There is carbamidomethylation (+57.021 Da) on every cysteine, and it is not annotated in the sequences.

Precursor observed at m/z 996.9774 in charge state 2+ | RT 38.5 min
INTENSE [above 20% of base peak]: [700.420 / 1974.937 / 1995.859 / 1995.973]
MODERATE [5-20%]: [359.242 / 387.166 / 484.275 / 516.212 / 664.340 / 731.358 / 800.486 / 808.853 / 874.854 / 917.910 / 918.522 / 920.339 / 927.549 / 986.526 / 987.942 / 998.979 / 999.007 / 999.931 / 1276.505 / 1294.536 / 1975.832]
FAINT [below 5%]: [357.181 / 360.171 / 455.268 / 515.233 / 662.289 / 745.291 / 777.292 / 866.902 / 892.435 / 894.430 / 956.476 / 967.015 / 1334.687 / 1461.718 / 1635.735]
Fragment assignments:
y3+ +LAR 359.24
y6+ +PLM 700.42
y8+ +QV 927.55
b3-NH3+ 387.17
b4-H2O+ 515.23
b4-NH3+ 516.21
b7-NH3+ 920.34
b10-NH3+ 1276.51
int PLML 455.27
Candidate: QQFEQM(ox)EEQVPLMLAR
Reliability: 0.60
Neutral mass: 1991.940 Da

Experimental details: The analysed material came from Caulobacter vibrioides NA1000. The sample: strain: NA1000; material: whole cells. Protein digestion was performed with trypsin. The instrument was timsTOF Pro.